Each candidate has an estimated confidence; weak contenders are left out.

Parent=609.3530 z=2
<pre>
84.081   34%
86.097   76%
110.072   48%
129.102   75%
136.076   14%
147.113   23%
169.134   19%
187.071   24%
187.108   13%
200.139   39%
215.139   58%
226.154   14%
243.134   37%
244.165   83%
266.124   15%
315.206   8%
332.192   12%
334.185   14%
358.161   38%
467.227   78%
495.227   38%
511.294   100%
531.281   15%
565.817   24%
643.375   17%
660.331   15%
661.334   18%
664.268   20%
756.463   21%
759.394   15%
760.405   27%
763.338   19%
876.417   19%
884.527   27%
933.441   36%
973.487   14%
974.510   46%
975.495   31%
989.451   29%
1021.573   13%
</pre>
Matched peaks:
| m/z | ion |
|---|---|
| 84.081 | imm K-17 |
| 86.097 | imm L/I |
| 110.072 | imm H |
| 129.102 | y1-18 |
| 147.113 | y1 |
| 169.134 | a2 |
| 226.154 | y2-18 |
| 244.165 | y2 |
| 315.206 | y3 |
| 334.185 | b3 |
| 511.294 | y10^2 |
| 643.375 | y7 |
| 756.463 | y8 |
| 884.527 | y9 |
| 1021.573 | y10 |
Top candidate: PVHQISIAGAPK
Conf.: near certain, 99%
PTMs: none
Formula: C55H92N16O15
Calculated monoisotopic mass: 1216.6928 Da
Explained intensity: 45%
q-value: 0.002
From protein: Elongation factor 1-delta (PSYICH_LOCUS4409, A0A9P0CMZ4)
Protein positions: 105-116
Protein's organism: Psylliodes chrysocephalus
Observed mass: 1216.691 Da
Order not fixed by the main ion series: P1-V2, S6-G9

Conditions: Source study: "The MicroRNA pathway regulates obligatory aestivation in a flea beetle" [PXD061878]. The origin of the sample is Psylliodes chrysocephalus. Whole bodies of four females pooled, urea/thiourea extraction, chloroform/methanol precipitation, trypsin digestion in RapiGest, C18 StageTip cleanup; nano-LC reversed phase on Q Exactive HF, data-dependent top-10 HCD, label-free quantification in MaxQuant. The peptides come from proteins digested with trypsin. The fragments were produced by HCD.